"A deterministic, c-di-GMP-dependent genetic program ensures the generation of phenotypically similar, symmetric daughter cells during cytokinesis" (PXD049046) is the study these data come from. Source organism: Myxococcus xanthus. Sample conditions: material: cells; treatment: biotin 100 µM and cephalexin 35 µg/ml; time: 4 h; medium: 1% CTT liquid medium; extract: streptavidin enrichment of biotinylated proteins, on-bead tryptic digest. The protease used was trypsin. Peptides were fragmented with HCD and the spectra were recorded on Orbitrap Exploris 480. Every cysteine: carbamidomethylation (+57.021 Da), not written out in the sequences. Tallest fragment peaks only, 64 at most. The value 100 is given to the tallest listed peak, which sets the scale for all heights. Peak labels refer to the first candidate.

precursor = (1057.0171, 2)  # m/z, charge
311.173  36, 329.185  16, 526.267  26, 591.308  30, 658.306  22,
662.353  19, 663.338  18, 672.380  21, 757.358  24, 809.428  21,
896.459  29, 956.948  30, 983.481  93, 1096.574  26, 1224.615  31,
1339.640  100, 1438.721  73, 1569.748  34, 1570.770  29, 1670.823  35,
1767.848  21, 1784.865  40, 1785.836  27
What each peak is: 591.31 y5+, 662.35 y6+ +A, 809.43 y7+ +F, 896.46 y8+ +S, 983.48 y9+ +S, 1096.57 y10+ +L, 1224.62 y11+ +Q, 1339.64 y12+ +D, 1438.72 y13+ +V, 1569.75 y14+ +M, 1670.82 y15+ +T, 1784.87 y16+ +N, 329.19 b3+ +NTI, 1767.85 y16-NH3+, 311.17 b3-H2O+, 526.27 b5-H2O+, 757.36 b7-NH3+
ID: NTINTMVDQLSSFASEVTR
Probability: 99%
Modified residues: none
Precursor mass error: +1.9 ppm
Matched intensity: 82%
Bond coverage: 12 of 18
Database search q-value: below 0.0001
Precursor neutral mass: 2112.020 Da
Stretches of unproven order: N1-I3, S15-R19